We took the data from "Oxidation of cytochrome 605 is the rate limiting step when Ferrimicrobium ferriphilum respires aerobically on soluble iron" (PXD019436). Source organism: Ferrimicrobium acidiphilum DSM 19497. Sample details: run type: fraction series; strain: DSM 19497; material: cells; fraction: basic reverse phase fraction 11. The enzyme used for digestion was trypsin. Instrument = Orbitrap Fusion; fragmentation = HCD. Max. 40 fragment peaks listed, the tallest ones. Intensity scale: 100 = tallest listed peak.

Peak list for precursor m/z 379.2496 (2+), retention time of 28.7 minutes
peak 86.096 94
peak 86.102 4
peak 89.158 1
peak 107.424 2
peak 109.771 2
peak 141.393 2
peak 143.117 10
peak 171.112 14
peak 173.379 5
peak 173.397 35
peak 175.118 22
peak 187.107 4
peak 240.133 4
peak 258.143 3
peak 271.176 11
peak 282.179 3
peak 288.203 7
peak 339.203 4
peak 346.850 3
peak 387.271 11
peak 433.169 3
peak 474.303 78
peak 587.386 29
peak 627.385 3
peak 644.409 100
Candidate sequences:
#1 LGISVLR (firm)
Monoisotopic mass: 756.4858 Da; Backbone bonds with an ion: 6 of 6; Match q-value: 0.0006; Organism: Ferrimicrobium acidiphilum; Precursor neutral mass: 756.485 Da
Fragment annotation:
mz,ion
86.096,imm. L/I
143.117,a2
171.112,b2
175.118,y1
187.107,internal SV
240.133,internal GIS-H2O
258.143,internal GIS
271.176,y2-NH3
288.203,y2
387.271,y3
474.303,y4
587.386,y5
627.385,y6-NH3
644.409,y6